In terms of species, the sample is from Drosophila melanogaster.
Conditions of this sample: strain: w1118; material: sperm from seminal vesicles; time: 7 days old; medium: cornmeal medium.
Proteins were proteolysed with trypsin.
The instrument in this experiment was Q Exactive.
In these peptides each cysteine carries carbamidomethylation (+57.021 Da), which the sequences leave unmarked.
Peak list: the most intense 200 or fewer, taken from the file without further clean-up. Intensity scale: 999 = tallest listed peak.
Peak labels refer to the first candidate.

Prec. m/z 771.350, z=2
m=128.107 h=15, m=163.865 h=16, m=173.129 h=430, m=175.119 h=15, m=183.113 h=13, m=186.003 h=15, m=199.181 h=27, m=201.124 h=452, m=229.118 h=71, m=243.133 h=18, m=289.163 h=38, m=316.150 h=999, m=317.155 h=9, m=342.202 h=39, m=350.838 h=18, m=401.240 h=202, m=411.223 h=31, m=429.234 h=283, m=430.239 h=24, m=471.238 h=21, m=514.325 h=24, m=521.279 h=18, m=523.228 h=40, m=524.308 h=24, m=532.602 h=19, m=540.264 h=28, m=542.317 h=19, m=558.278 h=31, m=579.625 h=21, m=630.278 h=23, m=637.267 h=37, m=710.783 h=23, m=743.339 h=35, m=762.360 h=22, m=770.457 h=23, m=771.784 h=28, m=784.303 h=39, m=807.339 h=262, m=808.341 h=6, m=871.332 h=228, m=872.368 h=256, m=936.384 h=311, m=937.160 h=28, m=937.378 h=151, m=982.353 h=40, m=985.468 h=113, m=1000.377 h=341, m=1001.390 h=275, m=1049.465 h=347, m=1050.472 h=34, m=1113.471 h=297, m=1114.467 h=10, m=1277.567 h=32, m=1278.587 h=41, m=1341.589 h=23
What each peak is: a_2 (173.129), y_1 (175.119), b_2-H2O (183.113), b_2 (201.124), ID internal (229.118), IE internal (243.133), y_2 (289.163), b_3 (316.150), b_3 iso1 (317.155), IDI internal (342.202), a_4 (401.240), b_4-H2O (411.223), b_4 (429.234), b_4 iso1 (430.239), a_5 (514.325), y_4 (523.228), b_5-H2O (524.308), b_5 (542.317), y_5 (637.267), y_6 (784.303), y_7-CH4SO (807.339), y_7-CH4SO iso1 (808.341), y_7 (871.332), y_8-CH4SO (936.384), y_8-H2O (982.353), y_8 (1000.377), y_9-CH4SO (1049.465), y_9-CH4SO iso1 (1050.472), y_9 (1113.471), y_9 iso1 (1114.467), y_11 (1341.589)
Candidate: SIDIIESM[Oxidation]NSM[Oxidation]NR
Confidence in the match: 99%
Alternative assignments: none close
Elemental formula: C60H104N18O25S2 | Monoisotopic mass: 1540.6861 Da | Explained intensity: 79% | Protein match: Male fertility factor kl3 (kl-3, A8Y5B7) | Observed mass: 1540.685 Da